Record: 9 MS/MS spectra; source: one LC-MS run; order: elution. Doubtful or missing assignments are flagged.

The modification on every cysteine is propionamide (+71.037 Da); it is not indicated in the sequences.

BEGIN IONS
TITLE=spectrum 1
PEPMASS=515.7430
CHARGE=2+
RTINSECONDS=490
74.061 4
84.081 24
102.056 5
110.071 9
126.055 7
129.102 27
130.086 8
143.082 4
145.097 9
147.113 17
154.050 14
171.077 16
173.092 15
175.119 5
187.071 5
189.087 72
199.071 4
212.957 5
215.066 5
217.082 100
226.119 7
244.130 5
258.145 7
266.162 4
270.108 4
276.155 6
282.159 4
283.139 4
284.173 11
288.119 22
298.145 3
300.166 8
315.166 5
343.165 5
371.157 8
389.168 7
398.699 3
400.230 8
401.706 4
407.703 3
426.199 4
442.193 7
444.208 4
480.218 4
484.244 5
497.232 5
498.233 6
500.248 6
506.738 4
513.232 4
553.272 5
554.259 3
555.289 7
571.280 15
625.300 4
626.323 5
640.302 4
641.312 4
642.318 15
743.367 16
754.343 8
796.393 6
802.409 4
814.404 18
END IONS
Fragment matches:
147.113	y1
300.166	y2
500.248	y4
571.280	y5
642.318	y6
743.367	y7
814.404	y8
407.703	y8(2+)
217.082	b2
288.119	b3
389.168	b4
129.102	y1-H2O
130.086	y1-NH3
283.139	y2-NH3
553.272	y5-H2O
554.259	y5-NH3
625.300	y6-NH3
796.393	y8-H2O
398.699	y8-H2O(2+)
199.071	b2-H2O
270.108	b3-H2O
371.157	b4-H2O
442.193	b5-H2O
513.232	b6-H2O
189.087	a2
506.738	p-H2O(2+)
143.082	int AA
145.097	int AT-CO
173.092	int AT
226.119	int ATA-H2O
244.130	int ATA
315.166	int ATAA
74.061	immonium T
84.081	immonium K-NH3
102.056	immonium E
110.071	immonium H
Call: SEATAAAEH(ox)K (70%); something else (30%)

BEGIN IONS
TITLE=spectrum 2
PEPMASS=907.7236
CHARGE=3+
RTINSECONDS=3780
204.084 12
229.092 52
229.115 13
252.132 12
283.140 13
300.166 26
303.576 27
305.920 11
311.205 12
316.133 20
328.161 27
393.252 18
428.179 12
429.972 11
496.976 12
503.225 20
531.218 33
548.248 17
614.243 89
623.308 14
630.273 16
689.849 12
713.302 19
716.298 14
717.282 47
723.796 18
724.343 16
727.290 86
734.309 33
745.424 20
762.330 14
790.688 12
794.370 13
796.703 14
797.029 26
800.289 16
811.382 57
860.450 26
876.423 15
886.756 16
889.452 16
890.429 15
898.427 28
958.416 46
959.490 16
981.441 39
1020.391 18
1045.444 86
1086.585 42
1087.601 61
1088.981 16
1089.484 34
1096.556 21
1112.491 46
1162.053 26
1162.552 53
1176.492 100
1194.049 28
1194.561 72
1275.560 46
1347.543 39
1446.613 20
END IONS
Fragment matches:
393.252	y3
623.308	y5
724.343	y6
811.382	y7
958.416	y8
1045.444	y9
1176.492	y10
1275.560	y11
229.092	b3
328.161	b4
548.248	b6
734.309	b8
1347.543	b14
1446.613	b15
1112.491	y10-CH4SO
531.218	b6-NH3
716.298	b8-H2O
717.282	b8-NH3
300.166	a4
428.179	int PSDQ
614.243	int PSDQAD
Call: GGNVGYGEPSDQADVVMSM(ox)STDDFVK (75%); something else (25%)

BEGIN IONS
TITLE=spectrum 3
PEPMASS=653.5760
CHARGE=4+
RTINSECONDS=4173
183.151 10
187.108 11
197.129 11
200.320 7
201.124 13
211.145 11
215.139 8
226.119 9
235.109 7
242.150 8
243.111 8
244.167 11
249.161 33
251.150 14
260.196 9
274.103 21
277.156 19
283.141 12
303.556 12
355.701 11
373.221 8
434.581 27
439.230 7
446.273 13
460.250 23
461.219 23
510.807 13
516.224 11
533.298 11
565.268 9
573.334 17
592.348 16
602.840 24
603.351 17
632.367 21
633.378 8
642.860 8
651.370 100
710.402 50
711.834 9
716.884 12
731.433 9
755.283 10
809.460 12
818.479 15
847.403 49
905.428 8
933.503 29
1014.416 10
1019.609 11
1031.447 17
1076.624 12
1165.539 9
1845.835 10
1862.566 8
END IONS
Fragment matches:
373.221	y3
460.250	y4
573.334	y5
710.402	y6
355.701	y6(2+)
809.460	y7
1019.609	y9
1076.624	y10
602.840	y12(2+)
651.370	y13(2+)
434.581	y13(3+)
716.884	y14(2+)
277.156	b2
1031.447	b9
642.860	y13-NH3(2+)
1014.416	b9-NH3
249.161	a2
183.151	int PL-CO
201.124	int LS
211.145	int PL
226.119	int PGA
235.109	int YA
251.150	int HL
283.141	int PGAG
439.230	int HLST
Call: IYAEDPNNNFMPGAGPLVHLSTPR via the M+1 peak (99%)
Modified residues: none
Molecular formula: C116H176N32O35S
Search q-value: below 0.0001

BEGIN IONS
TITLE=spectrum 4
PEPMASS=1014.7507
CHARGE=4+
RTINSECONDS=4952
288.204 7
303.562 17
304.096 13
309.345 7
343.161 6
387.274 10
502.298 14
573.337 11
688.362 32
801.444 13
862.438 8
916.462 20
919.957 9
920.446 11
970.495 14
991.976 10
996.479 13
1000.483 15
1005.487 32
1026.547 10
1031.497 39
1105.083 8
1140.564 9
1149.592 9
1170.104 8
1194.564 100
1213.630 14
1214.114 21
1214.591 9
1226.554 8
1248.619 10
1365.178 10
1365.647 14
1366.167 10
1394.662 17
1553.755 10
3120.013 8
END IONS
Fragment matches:
288.204	y2
387.274	y3
502.298	y4
573.337	y5
688.362	y6
801.444	y7
916.462	y8
1031.497	y9
1194.564	y10
1394.662	y12
1026.547	b18(2+)
1213.630	b22(2+)
1105.083	b20-NH3(2+)
1248.619	b23-NH3(2+)
1365.178	b25-H2O(2+)
1365.647	b25-NH3(2+)
Call: SVISYKTEEKPIFSLDTISSAESM(ox)SIYDDIDADVLR via the M+2 peak (90%)
Modified residues: oxidation on M24
Molecular formula: C177H281N41O65S
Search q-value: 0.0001

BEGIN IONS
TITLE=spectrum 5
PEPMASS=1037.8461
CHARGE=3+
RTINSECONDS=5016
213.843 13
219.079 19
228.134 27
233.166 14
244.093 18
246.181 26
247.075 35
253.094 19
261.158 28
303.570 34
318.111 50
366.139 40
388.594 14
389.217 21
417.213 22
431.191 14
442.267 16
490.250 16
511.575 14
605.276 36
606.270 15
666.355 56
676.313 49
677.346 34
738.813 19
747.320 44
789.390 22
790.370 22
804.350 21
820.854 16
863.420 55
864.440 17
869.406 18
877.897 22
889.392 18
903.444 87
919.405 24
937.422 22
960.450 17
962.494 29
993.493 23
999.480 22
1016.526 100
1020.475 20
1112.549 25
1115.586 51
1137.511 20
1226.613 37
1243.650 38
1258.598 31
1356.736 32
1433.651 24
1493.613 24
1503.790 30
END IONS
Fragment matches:
246.181	y2
490.250	y4
605.276	y5
676.313	y6
789.390	y7
903.444	y8
1016.526	y9
1115.586	y10
1243.650	y11
1356.736	y12
1503.790	y13
999.480	y26(3+)
228.134	b2
937.422	b8
1493.613	b13
747.320	b13(2+)
1226.613	y11-NH3
919.405	b8-H2O
738.813	b13-NH3(2+)
219.079	int M(ox)A
233.166	int IF-CO
244.093	int NE
261.158	int IF
389.217	int FLQ
Call: INEM(ox)APHQPDSQEIFLQVLNLADDEVK via the M+2 peak (95%)
Modified residues: oxidation on M4
Molecular formula: C135H213N35O47S
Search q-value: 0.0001

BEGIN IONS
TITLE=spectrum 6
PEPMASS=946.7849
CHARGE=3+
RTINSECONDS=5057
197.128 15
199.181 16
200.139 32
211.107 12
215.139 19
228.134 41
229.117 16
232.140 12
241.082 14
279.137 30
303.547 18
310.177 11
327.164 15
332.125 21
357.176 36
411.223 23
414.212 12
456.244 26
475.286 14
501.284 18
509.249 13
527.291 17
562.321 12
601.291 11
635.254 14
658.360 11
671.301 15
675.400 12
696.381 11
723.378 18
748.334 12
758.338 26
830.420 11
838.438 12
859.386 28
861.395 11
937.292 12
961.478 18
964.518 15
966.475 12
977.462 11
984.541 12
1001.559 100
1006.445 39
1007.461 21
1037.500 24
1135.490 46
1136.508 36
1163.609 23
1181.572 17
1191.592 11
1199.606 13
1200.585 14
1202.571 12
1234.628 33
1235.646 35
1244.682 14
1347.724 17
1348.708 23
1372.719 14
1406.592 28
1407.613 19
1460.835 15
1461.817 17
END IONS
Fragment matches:
310.177	y2
411.223	y3
671.301	y5
758.338	y6
859.386	y7
1006.445	y8
1135.490	y9
1406.592	y12
414.212	b4
527.291	b5
723.378	b7-H2O
966.475	b10-NH3
Call: GLWGLVN(deam)NAGISTFGDVEFTSMETYK via the M+1 peak (40%); GLWGLVNN(deam)AGISTFGDVEFTSMETYK via the M+1 peak (35%); GLWGLVNNAGISTFGDVEFTSMETYK via the M+2 peak (15%)

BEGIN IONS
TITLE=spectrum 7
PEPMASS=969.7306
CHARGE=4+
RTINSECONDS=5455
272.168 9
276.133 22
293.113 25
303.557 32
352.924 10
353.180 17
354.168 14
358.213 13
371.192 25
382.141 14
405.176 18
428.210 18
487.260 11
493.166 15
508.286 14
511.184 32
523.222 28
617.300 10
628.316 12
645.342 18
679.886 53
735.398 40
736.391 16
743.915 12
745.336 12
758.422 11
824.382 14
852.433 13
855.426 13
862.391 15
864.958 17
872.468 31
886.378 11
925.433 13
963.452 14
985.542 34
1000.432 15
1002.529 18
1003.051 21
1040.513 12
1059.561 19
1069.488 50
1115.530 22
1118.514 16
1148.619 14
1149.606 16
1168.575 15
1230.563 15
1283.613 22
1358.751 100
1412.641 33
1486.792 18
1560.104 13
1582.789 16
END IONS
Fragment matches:
508.286	y4
645.342	y5
758.422	y6
872.468	y7
985.542	y8
1148.619	y9
1358.751	y11
679.886	y11(2+)
1486.792	y12
743.915	y12(2+)
864.958	y14(2+)
1002.529	y16(2+)
382.141	b3
511.184	b4
628.316	y5-NH3
855.426	y7-NH3
735.398	y12-NH3(2+)
493.166	b4-H2O
276.133	int FQ
293.113	int YE
353.180	int LEQ-H2O
358.213	int PFL
371.192	int LEQ
405.176	int FQE
745.336	int PFLEEE
Call: SMYEMPFLEEELEQLFQELQPLYLNLHAYVR via the M+3 peak (85%); something else (15%)
Modified residues: none
Molecular formula: C179H266N40O52S2
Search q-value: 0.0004

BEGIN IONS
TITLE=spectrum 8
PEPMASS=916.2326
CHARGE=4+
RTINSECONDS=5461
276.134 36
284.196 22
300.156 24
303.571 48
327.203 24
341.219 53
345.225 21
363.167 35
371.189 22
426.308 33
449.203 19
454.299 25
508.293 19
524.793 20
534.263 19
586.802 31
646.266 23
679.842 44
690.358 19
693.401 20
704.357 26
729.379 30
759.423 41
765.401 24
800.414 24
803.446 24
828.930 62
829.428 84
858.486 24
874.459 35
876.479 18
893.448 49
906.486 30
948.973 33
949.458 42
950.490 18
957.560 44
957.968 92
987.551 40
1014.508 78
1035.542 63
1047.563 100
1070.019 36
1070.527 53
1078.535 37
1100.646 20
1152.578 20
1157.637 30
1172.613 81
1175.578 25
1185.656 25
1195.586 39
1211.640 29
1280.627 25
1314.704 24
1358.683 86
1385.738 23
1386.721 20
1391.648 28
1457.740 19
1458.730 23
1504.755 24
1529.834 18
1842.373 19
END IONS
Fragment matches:
345.225	y3
508.293	y4
906.486	y8
1035.542	y9
1172.613	y10
586.802	y10(2+)
1358.683	y11
679.842	y11(2+)
1457.740	y12
729.379	y12(2+)
800.414	y14(2+)
828.930	y15(2+)
893.448	y16(2+)
957.968	y17(2+)
1014.508	y18(2+)
1078.535	y19(2+)
1195.586	y21(2+)
1280.627	y23(2+)
284.196	b3
341.219	b4
454.299	b5
874.459	b8
987.551	b9
1100.646	b10
1157.637	b11
948.973	y17-H2O(2+)
949.458	y17-NH3(2+)
1070.019	y19-NH3(2+)
426.308	a5
276.134	int FQ
363.167	int SFQ
371.189	int QEL
829.428	y15(2+) M+1
1070.527	y19-NH3(2+) M+1
Call: GLLGIYQELLGLSFQLEEGAAVWHEDVALYAVR via the M+2 peak (99%)
Modified residues: none
Molecular formula: C170H259N41O49
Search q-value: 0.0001

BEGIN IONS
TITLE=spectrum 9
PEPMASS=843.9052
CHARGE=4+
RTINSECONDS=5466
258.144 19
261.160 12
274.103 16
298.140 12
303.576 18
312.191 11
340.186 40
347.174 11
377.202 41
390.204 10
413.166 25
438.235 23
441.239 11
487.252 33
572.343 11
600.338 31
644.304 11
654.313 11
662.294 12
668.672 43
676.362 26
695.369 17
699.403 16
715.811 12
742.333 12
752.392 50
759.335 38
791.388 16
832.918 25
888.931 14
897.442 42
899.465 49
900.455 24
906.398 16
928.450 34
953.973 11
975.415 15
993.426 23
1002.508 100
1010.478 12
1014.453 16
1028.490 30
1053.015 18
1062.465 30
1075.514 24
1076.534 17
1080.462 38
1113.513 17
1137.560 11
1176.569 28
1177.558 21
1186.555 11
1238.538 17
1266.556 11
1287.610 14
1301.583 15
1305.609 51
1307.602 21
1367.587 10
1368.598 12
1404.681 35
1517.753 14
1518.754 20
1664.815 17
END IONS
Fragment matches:
377.202	y3
676.362	y5
791.388	y6
928.450	y7
1075.514	y8
1176.569	y9
1305.609	y10
1404.681	y11
1517.753	y12
1664.815	y13
832.918	y13(2+)
897.442	y14(2+)
953.973	y15(2+)
1002.508	y16(2+)
668.672	y16(3+)
1053.015	y17(2+)
347.174	b3
644.304	b6
759.335	b7
906.398	b8
993.426	b9
1080.462	b10
1266.556	b11
1367.587	b12
258.144	y2-H2O
1287.610	y10-H2O
888.931	y14-NH3(2+)
1137.560	y18-NH3(2+)
975.415	b9-H2O
1062.465	b10-H2O
1238.538	a11
261.160	int FL
298.140	int PEA
312.191	int TPL
340.186	int PLE
390.204	int LEF
413.166	int PEAD
487.252	int PLEF
600.338	int PLEFL
699.403	int PLEFLV
1368.598	b12 M+1
1518.754	y12 M+1
Call: KSMPEADFSSWTPLEFLVETFHDWITEK via the M+2 peak (99%)
Modified residues: none
Molecular formula: C157H224N34O47S
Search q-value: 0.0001

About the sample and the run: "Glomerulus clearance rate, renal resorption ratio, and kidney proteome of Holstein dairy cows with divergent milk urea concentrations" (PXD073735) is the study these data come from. Organism(s): Bos taurus. Experimental condition: strain: German Holstein; material: kidney cortex and medulla; medium: total mixed ration, 15% crude protein. Enzymatic digestion was performed using trypsin. Mass spectrometer: Q Exactive HF.